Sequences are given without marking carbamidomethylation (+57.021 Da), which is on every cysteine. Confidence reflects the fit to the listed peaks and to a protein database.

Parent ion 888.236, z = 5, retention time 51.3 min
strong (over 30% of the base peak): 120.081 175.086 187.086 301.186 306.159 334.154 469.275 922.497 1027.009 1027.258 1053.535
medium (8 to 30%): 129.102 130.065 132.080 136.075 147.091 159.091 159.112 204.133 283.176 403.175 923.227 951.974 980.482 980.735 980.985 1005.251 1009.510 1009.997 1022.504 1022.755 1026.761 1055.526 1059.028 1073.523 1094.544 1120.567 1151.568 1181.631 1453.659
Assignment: FWSVDDTQVHTEYSSLRSIVVANYEESIKMPINEPAPGK
Estimated probability: 60%
Next best: another sequence or form, probability 40%
Explained peaks: 301.186 y3+, 306.159 a2+, 922.497 y9+, 120.081 immonium F, 334.154 b2+, 469.275 y5+, 1053.535 y10+, 129.102 y1-H2O+, 1181.631 y11+, 159.091 immonium W, 1120.567 y30+++, 204.133 y2+, 136.075 immonium Y, 403.175 b3-H2O+, 283.176 y3-H2O+

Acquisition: The sample derives from Homo sapiens. enzyme=trypsin. MS2 fragmentation method: HCD.